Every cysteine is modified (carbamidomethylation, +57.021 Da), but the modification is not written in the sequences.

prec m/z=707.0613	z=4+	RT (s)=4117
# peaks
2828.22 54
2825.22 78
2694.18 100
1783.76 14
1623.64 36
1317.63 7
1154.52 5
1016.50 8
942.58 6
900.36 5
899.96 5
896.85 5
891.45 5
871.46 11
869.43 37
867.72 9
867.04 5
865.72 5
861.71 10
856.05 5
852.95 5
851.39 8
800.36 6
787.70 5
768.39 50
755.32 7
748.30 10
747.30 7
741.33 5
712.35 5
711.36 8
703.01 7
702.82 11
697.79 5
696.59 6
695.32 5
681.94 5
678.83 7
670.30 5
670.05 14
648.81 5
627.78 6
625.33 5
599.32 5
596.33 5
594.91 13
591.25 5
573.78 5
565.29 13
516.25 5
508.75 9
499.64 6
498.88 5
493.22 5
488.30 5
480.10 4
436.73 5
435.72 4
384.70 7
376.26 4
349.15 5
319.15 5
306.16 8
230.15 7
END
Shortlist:
1) MPYEAMDRGDNIDDWFTGDGYTKK (confidence 0.90)
Formula: C123H177N31O42S2; Error: +1.8 ppm; Observed mass: 2824.216 Da
Annotation: 596.33 y5, 711.36 y6, 768.39 y7, 384.70 y7++, 869.43 y8, 1016.50 y9, 508.75 y9++, 1317.63 y11, 2694.18 y23, 1623.64 b14, 896.85 b15-NH3++, 2825.22 prec

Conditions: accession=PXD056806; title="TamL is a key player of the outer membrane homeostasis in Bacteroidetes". Sample species: Flavobacterium johnsoniae. Sample conditions: medium: CYE medium. Protease: trypsin. Measurements were performed with timsTOF Pro as the instrument.